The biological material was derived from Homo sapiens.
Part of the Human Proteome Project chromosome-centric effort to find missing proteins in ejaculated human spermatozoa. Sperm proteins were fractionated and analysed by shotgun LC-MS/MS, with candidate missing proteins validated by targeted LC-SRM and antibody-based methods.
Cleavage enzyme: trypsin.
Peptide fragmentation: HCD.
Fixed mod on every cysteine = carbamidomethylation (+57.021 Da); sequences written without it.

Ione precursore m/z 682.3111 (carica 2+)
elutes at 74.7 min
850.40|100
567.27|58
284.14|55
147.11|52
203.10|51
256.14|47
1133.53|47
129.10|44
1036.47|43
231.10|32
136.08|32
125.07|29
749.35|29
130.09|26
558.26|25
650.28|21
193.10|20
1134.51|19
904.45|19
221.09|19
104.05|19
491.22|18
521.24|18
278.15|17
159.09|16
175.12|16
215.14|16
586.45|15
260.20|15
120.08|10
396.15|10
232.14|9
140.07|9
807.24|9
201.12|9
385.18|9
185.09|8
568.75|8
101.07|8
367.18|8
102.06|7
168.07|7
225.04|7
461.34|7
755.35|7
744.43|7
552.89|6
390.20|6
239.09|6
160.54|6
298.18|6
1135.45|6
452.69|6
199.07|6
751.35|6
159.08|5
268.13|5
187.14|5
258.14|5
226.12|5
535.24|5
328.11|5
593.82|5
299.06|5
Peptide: TEPWTVENEMK (firm)
Modified residues: none; Calculated mass: 1362.6126 Da; Error: -3.6 ppm; Explained intensity: 63%; Species: Homo sapiens; Measured neutral mass: 1362.608 Da; Residues whose order the peaks leave open: T1-E2, N8-E9
Ions assigned:
850.40|100 [y7]
567.27|58 [y9²⁺]
284.14|55 [int. PW]
147.11|52 [y1]
203.10|51 [a2]
256.14|47 [int. PW-CO]
1133.53|47 [y9]
129.10|44 [y1-H2O]
1036.47|43 [y8]
231.10|32 [b2]
136.08|32 [unassigned]
125.07|29 [unassigned]
749.35|29 [y6]
130.09|26 [y1-NH3]
558.26|25 [y9-H2O²⁺]
650.28|21 [y5]
193.10|20 [unassigned]
1134.51|19 [unassigned]
904.45|19 [unassigned]
221.09|19 [unassigned]
104.05|19 [imm(M)]
491.22|18 [unassigned]
521.24|18 [y4]
278.15|17 [y2]
159.09|16 [imm(W)]
175.12|16 [unassigned]
215.14|16 [unassigned]
586.45|15 [unassigned]
260.20|15 [unassigned]
120.08|10 [unassigned]
396.15|10 [unassigned]
232.14|9 [unassigned]
140.07|9 [unassigned]
807.24|9 [unassigned]
201.12|9 [int. TV]
385.18|9 [int. PWT]
185.09|8 [unassigned]
568.75|8 [unassigned]
101.07|8 [unassigned]
367.18|8 [int. PWT-H2O]
102.06|7 [imm(E)]
168.07|7 [unassigned]
225.04|7 [unassigned]
461.34|7 [unassigned]
755.35|7 [unassigned]
744.43|7 [unassigned]
552.89|6 [unassigned]
390.20|6 [unassigned]
239.09|6 [unassigned]
160.54|6 [unassigned]
298.18|6 [unassigned]
1135.45|6 [unassigned]
452.69|6 [unassigned]
199.07|6 [unassigned]
751.35|6 [unassigned]
159.08|5 [unassigned]
268.13|5 [unassigned]
187.14|5 [unassigned]
258.14|5 [unassigned]
226.12|5 [unassigned]
535.24|5 [unassigned]
328.11|5 [unassigned]
593.82|5 [unassigned]
299.06|5 [unassigned]